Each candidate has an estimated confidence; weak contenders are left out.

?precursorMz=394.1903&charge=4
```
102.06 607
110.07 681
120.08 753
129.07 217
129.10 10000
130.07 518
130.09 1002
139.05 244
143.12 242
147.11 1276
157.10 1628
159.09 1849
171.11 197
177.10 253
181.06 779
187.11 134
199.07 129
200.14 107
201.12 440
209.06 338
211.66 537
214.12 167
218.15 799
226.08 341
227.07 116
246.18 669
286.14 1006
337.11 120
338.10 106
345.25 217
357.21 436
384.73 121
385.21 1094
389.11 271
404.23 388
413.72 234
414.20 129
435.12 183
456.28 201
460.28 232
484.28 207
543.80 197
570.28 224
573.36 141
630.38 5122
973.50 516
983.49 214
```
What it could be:
1) ENEDIFREHWAK, very high, 99%
PTMs: none; Elemental formula: C70H100N20O22; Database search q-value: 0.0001; Organism: Bacillus subtilis; Measured neutral mass: 1572.732 Da; Stretches of unproven order: E1-D4, R7-H9
Explained peaks:
147.11: y1
218.15: y2
404.23: y3
413.72: y6^2+
973.50: y7
543.80: y8^2+
129.10: y1-18
130.09: y1-17
200.14: y2-18
201.12: y2-17
226.08: b2-18
227.07: b2-17
102.06: a1
570.28: internal FREH
110.07: imm(H)
120.08: imm(F)
159.09: imm(W)

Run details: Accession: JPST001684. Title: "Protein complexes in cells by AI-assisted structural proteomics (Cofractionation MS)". The sample under study is from Bacillus subtilis subsp. subtilis str. 168. Enzymatic digestion was performed using trypsin. The instrument used was Q Exactive.